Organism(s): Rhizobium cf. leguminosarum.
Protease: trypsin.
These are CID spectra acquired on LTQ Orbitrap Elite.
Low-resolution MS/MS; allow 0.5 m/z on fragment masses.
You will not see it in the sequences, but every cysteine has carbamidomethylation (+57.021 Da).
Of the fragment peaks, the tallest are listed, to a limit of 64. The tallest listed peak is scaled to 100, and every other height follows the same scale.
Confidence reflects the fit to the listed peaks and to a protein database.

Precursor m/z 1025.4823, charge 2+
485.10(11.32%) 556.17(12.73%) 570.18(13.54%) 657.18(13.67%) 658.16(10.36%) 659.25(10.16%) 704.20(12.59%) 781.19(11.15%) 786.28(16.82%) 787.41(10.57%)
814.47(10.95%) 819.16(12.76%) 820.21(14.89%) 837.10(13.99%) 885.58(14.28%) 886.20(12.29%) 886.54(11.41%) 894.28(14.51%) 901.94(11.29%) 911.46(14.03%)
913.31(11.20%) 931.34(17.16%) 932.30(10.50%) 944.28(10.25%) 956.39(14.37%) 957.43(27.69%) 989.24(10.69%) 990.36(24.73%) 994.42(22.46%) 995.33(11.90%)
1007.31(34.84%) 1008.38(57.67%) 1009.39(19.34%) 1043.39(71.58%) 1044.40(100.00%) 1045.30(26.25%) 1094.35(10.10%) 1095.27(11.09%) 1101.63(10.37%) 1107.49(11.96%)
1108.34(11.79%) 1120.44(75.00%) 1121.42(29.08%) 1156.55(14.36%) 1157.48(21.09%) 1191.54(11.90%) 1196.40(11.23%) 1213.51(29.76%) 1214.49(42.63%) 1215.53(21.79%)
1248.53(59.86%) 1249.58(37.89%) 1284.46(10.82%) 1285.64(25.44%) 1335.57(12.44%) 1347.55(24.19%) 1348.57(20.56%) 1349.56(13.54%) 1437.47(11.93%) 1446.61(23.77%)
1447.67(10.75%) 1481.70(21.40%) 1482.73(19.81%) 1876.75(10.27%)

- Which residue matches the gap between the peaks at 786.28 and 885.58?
  Gap 99.30: valine (V), residue mass 99.07.

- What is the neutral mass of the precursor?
  It comes to 2048.950 Da, via (m/z − 1.00728) × 2.

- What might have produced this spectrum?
  TFMGEEAAGISAVETAFYR (99%)

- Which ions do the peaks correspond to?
  y(3)+ = 485.10 | y(4)+ = 556.17 | y(5)+ = 657.18 | y(6)+ = 786.28 | y(6)+ 13C = 787.41 | b(8)-H2O+ = 819.16 | b(8)+ = 837.10 | y(7)+ = 885.58 | b(9)+ = 894.28 | y(8)+ = 956.39 | b(10)-H2O+ = 989.24 | b(10)+ = 1007.31 | y(9)+ = 1043.39 | b(11)+ = 1094.35 | y(10)+ = 1156.55 | y(11)+ = 1213.51 | y(12)+ = 1284.46

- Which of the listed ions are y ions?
  y3, y4, y5, y6, y7, y8, y9, y10, y11 and y12.

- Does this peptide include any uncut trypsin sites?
  None present.

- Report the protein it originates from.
  3-oxoacyl-ACP synthase (A4U53_08160, A0A179BAI2, Rhizobium leguminosarum), residues 171 to 189; it is shared, with other genes numbering 20.

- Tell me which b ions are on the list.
  b8, b9, b10 and b11.